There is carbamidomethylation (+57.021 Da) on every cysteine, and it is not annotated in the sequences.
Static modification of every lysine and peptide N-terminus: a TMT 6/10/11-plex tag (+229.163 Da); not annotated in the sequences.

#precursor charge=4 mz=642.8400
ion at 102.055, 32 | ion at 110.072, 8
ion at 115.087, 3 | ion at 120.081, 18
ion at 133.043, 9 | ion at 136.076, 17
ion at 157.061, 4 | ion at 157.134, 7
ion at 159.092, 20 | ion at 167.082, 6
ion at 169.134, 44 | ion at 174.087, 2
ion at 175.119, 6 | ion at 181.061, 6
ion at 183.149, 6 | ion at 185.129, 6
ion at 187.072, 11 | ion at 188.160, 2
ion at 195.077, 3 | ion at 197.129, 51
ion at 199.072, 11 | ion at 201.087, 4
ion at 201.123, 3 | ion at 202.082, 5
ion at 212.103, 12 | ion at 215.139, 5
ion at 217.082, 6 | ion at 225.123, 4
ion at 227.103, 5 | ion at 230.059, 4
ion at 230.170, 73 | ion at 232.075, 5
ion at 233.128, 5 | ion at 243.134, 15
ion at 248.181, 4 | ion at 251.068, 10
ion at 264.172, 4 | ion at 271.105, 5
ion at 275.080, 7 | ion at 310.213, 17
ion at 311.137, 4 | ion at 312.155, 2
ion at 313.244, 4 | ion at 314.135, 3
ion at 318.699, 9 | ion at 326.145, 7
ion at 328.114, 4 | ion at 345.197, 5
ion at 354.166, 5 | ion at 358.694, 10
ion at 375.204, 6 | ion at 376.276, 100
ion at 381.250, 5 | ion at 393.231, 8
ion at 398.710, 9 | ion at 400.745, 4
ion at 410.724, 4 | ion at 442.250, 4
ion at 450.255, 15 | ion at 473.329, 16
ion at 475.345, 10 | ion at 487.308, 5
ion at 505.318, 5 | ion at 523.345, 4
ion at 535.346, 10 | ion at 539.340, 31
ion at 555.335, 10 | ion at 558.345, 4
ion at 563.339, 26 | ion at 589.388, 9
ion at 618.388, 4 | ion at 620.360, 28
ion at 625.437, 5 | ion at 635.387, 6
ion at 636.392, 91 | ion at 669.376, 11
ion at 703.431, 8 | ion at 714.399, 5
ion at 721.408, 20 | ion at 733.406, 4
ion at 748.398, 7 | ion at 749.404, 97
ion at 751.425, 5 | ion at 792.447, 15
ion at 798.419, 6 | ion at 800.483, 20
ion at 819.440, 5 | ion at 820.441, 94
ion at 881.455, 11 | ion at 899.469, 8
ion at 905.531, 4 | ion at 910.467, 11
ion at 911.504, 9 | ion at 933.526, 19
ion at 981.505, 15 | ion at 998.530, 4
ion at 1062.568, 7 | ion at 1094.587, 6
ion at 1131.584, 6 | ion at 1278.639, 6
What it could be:
#1 YGIGEALESEPVIACNPYK, strong
Modified residues: only the fixed ones
Chemical formula: C110[13C]8H184N24[15N]2O35S
Precursor error: -1.5 ppm
Intensity explained: 72%
Bond coverage: 15 of 18
Protein's organism: Mus musculus
Order taken from the database: S9-E10, P11-V12, C15-N16
Fragment annotation: 102.055 [imm. E], 133.043 [imm. C(cam)], 136.076 [imm. Y], 157.134 [int AL-CO], 169.134 [int PV-CO], 185.129 [int AL], 187.072 [int GE], 197.129 [int PV], 199.072 [int ES-H2O], 201.087 [int EA], 212.103 [int NP], 215.139 [int LE-CO], 217.082 [int ES], 225.123 [int LE-H2O], 227.103 [int EP], 230.170 [intact tag], 232.075 [int AC], 243.134 [int LE], 275.080 [int CN], 310.213 [int PVI], 314.135 [int SEP], 318.699 [y(3)++], 376.276 [y(1)], 381.250 [int PVIA], 393.231 [b(1)], 450.255 [b(2)], 535.346 [a(3)], 539.340 [y(2)], 563.339 [b(3)], 620.360 [b(4)], 636.392 [y(3)], 721.408 [a(5)], 733.406 [y(4)-NH3], 749.404 [b(5)], 792.447 [a(6)], 820.441 [b(6)], 905.531 [a(7)], 910.467 [y(5)], 933.526 [b(7)], 981.505 [y(6)], 1062.568 [b(8)], 1094.587 [y(7)], 1131.584 [b(9)-H2O], 1278.639 [b(10)]

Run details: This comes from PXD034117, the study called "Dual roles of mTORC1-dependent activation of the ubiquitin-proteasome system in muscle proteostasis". Sample source (organism): Mus musculus. Sample details: material: skeletal muscle. The protease here was trypsin. Spectra were acquired on Q Exactive HF.